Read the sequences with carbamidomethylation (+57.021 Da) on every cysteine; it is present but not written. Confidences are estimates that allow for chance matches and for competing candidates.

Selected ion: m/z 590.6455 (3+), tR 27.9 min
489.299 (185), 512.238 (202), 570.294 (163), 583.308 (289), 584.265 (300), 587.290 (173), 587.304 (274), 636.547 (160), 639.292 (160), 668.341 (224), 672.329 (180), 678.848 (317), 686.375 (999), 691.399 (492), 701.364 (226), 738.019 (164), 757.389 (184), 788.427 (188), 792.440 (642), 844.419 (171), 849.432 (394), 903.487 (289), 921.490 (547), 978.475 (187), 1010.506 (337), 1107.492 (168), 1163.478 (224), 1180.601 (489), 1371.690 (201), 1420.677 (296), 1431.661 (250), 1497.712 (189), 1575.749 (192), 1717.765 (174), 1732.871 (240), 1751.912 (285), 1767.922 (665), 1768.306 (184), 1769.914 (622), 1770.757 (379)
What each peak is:
y4	489.299
y6 +TT	691.399
y7 +T	792.440
y8 +E	921.490
b5	587.304
b6 +V	686.375
b7 +Y	849.432
b8 +E	978.475
y8-H2O	903.487
y10-H2O^2	583.308
parent	1769.914
Candidates:
  KELTDVYETTTDKVK (prob. 0.90)
Formula: C77H128N18O29; Monoisotopic mass: 1768.9095 Da; Precursor mass error: +2.9 ppm; Bonds covered: 6 of 14; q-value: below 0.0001; Neutral mass: 1768.915 Da

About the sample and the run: The sample was taken from Chryseobacterium nematophagum. The sample: material: culture supernatant (secreted proteins); time: overnight culture; extract: TCA precipitation. Digestion enzyme: trypsin. The peptides were measured on timsTOF HT.